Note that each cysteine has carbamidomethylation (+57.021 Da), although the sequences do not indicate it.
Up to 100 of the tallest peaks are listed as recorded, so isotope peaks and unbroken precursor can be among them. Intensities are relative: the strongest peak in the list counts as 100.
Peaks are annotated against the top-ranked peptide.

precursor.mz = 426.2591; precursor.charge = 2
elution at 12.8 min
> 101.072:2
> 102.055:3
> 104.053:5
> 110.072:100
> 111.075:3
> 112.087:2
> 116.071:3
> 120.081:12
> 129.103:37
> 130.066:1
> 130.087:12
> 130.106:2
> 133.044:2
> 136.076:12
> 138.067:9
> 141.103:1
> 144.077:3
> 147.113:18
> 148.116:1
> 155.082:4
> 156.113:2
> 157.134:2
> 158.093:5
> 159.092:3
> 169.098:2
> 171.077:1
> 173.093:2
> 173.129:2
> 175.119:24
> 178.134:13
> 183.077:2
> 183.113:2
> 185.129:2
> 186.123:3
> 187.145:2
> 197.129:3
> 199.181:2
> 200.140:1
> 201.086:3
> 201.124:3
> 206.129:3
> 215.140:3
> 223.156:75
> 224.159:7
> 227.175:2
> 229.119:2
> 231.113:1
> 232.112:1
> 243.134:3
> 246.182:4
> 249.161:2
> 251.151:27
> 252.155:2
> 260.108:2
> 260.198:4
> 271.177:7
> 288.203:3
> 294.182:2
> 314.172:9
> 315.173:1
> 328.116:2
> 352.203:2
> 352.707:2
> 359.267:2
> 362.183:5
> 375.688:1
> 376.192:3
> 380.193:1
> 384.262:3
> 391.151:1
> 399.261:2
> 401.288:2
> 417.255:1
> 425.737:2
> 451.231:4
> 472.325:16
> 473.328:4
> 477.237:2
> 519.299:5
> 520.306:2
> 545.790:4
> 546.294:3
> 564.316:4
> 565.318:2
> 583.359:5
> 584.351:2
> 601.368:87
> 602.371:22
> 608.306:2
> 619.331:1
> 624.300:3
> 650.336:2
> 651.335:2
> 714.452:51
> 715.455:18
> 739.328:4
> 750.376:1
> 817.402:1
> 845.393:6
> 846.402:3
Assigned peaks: 175.12 (y1 +R), 288.20 (y2 +L), 401.29 (y3 +L), 472.33 (y4 +A), 601.37 (y5 +E), 714.45 (y6 +I), 251.15 (b2 +HI), 380.19 (b3 +E), 451.23 (b4 +A), 564.32 (b5 +L), 158.09 (y1-NH3), 271.18 (y2-NH3), 384.26 (y3-NH3), 583.36 (y5-H2O), 362.18 (b3-H2O), 223.16 (a2), 417.26 (p-H2O^2), 157.13 (int. AL-CO), 173.09 (int. EA-CO), 183.08 (int. EA-H2O), 185.13 (int. AL), 199.18 (int. LL-CO), 201.09 (int. EA), 215.14 (int. IE-CO), 227.18 (int. LL), 243.13 (int. IE), 314.17 (int. IEA), 102.06 (imm. E), 110.07 (imm. H), 112.09 (imm. R-NH3), 111.08 (imm. H isotope), 224.16 (a2 isotope), 252.16 (b2 isotope), 315.17 (int. IEA isotope), 473.33 (y4 isotope), 565.32 (b5 isotope), 602.37 (y5 isotope), 715.46 (y6 isotope)
Candidate: HIEALLR
Match probability: 99%
Could also be: nothing close
PTMs: none; Formula: C38H66N12O10; Monoisotopic mass: 850.5025 Da; Mass error: +1.4 ppm; Explained intensity: 68%; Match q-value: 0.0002; Protein's organism: Plasmodium falciparum; Precursor neutral mass: 850.504 Da; Residues the ladder does not order: none

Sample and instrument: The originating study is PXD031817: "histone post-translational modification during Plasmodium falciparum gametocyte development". The sample comes from Plasmodium falciparum 3D7. Conditions of this sample: strain: 3D7; material: gametocytes; extract: acid-extracted histones, in-gel digest. Digestion of the proteins employed trypsin. Note that the instrument was Q Exactive Plus.